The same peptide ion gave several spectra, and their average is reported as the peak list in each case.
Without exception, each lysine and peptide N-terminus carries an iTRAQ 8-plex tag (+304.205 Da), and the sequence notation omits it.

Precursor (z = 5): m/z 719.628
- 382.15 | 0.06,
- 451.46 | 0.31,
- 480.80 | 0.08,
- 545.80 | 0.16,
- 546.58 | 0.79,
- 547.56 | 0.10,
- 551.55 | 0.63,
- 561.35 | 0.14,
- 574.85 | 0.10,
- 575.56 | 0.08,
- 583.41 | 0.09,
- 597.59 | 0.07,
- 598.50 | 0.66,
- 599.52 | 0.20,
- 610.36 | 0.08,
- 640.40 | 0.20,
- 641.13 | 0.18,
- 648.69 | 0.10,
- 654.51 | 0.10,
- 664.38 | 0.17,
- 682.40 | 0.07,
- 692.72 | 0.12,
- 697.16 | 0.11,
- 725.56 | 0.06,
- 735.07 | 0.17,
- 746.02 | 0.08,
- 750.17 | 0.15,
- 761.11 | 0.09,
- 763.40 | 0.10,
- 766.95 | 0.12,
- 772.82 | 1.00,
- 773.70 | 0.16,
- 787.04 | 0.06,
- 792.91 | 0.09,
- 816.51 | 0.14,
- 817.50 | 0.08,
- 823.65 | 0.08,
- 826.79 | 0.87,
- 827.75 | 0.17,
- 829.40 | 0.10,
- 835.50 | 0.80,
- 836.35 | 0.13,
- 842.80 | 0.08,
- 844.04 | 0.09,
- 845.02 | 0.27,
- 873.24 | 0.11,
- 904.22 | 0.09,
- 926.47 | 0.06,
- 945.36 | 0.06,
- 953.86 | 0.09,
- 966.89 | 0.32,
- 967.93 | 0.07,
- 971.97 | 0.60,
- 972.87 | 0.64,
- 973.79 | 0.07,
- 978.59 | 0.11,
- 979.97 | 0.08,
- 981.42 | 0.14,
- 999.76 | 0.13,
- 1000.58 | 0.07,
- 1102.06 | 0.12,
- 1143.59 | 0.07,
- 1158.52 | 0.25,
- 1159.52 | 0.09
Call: DMIVTNLGAKPLVLQIPIGAEDVFK 0.99
Formula: C144[13C]21H277N38[15N]3O44S; Intensity explained: 45%; Taxon: Arabidopsis thaliana; Residues whose order the peaks leave open: D1-M2, T5-N6, P11-V13, P17-V23
Labelled peaks: y1 451.46, b7++ 546.58, b2 551.55, y2 598.50, y2 isotope 599.52, b3 664.38, y10++ 697.16, y11++ 761.11, b4 763.40, y16+++ 792.91, y17+++ 816.51, b10++ 826.79, y18+++ 835.50, y19+++ 873.24, b6 978.59, b13++ 981.42, b15++ 1102.06, b16++ 1158.52

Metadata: organism=Arabidopsis thaliana. Acquired with CID fragmentation. Fragment masses are of low resolution, good to about 0.5 m/z.